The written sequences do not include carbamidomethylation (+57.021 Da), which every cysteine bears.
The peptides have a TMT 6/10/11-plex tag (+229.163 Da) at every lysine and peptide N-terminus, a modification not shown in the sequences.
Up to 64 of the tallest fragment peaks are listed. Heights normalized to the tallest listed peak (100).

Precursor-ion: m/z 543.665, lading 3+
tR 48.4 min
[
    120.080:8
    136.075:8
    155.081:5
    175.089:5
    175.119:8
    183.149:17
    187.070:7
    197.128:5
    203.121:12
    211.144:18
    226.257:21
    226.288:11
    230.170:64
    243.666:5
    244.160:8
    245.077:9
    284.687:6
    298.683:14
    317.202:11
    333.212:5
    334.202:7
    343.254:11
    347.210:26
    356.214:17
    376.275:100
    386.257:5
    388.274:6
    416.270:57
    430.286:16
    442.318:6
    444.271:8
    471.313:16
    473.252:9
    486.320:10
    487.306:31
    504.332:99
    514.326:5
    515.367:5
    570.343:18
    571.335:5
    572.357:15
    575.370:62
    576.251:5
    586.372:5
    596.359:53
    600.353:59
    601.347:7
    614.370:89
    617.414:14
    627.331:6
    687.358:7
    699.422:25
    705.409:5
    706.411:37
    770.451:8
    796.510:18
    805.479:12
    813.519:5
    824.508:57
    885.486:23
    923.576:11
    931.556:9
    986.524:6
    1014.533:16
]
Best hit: SVPTPLVMAQK
Est. probability: 99%
Modifications: only the fixed ones | Theoretical neutral mass: 1627.9737 Da | Bond coverage: 8 of 10 | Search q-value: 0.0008 | Source protein: Proline and serine-rich protein 2 (PROSER2, Q86WR7) | Protein positions: 190-200 | Taxon: Homo sapiens | Observed mass: 1627.973 Da | Order not shown by the fragments: P3-T4, P5-L6
Matched peaks:
m/z 376.275: y1
m/z 504.332: y2
m/z 614.370: b4
m/z 230.170: tag ion
m/z 575.370: y3
m/z 824.508: b6
m/z 416.270: b2
m/z 596.359: b4-H2O
m/z 706.411: y4
m/z 487.306: y2-NH3
m/z 796.510: a6
m/z 211.144: internal PL
m/z 183.149: internal PL-CO
m/z 805.479: y5
m/z 923.576: b7
m/z 317.202: b1
m/z 486.320: y2-H2O
m/z 244.160: y2-NH3(2+)
m/z 388.274: a2
m/z 197.128: internal VP
m/z 586.372: a4

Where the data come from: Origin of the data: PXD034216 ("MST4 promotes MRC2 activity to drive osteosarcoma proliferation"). Species: Homo sapiens. Recorded for this sample: strain: SaOS-2; material: osteosarcoma cells; tmt mix: MST4 overexpression and empty vector control, three replicates each. Digested with trypsin. Instrument = Orbitrap Fusion; fragmentation = HCD.